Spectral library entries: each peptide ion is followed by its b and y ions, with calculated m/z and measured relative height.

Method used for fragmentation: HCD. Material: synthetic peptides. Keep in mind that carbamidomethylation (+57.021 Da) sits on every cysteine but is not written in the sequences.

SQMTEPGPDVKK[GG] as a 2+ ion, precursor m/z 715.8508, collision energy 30
216.098,40 <b_2>
261.156,5 <y_1>
347.138,10 <b_3>
389.251,12 <y_2>
427.740,5 <y_7^2+>
448.186,7 <b_4>
488.319,8 <y_3>
577.229,6 <b_5>
608.306,2 <y_10^2+>
700.399,7 <y_5>
757.420,6 <y_6>
854.473,100 <y_7>
983.516,7 <y_8>
1042.451,1 <b_10>
1084.563,15 <y_9>
1215.604,11 <y_10>

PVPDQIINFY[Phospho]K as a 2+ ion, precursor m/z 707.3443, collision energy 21
197.128,24 <b_2>
390.142,2 <y_2>
409.208,2 <b_4>
609.284,100 <y_9^2+>
650.351,2 <b_6>
651.254,3 <y_4>
658.818,4 <y_10^2+>
763.435,2 <b_7>
764.338,3 <y_5>
1005.481,2 <y_7>
1120.507,1 <y_8>
1217.560,44 <y_9>

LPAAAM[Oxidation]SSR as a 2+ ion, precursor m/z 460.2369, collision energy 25
211.144,7 <b_2>
282.181,3 <b_3>
353.218,2 <b_4>
355.169,2 <y_7^2+>
403.695,100 <y_8^2+>
496.218,3 <y_4>
567.255,7 <y_5>
638.293,10 <y_6>
709.330,21 <y_7>
806.383,7 <y_8>

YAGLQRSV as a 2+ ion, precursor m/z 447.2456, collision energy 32
205.118,2 <y_2>
235.108,20 <b_2>
292.129,10 <b_3>
301.685,1 <y_5^2+>
361.219,6 <y_3>
489.278,24 <y_4>
602.362,8 <y_5>
659.383,100 <y_6>
730.421,49 <y_7>